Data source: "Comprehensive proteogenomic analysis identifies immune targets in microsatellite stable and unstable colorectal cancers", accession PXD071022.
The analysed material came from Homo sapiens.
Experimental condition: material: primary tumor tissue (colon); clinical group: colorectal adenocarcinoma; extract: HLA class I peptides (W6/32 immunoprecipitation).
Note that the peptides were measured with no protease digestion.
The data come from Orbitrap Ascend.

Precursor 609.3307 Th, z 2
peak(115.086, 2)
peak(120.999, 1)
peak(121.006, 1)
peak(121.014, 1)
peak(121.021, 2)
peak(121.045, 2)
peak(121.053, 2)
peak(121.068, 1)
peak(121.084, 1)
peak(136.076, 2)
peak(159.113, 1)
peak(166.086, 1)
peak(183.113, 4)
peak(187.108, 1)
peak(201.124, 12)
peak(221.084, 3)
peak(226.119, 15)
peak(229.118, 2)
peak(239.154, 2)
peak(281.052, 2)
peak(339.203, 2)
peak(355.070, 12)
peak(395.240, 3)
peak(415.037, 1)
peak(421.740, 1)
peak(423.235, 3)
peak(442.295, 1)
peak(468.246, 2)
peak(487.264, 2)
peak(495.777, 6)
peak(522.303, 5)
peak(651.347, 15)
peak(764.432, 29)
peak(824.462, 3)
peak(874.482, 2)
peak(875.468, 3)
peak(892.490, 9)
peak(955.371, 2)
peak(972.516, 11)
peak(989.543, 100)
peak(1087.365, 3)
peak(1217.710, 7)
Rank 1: EVPQIEVTRF
Confidence in the match: 0.99
Modified residues: none | Molecular formula: C55H88N14O17 | Calculated mass: 1216.6452 Da | Precursor error: +1.4 ppm | Explained intensity: 75% | Cleavages seen: 7 of 9 | From protein: RAB11-binding protein RELCH (RELCH, Q9P260) | Residues: 778-787 | Stretches of unproven order: E1-V2, T8-R9
Peaks accounted for: {"166.086": "y(1)", "423.235": "y(3)", "522.303": "y(4)", "651.347": "y(5)", "764.432": "y(6)", "892.490": "y(7)", "989.543": "y(8)", "229.118": "b(2)", "874.482": "y(7)-H2O", "875.468": "y(7)-NH3", "972.516": "y(8)-NH3", "201.124": "a(2)", "226.119": "int. PQ", "339.203": "int. PQI", "468.246": "int. PQIE"}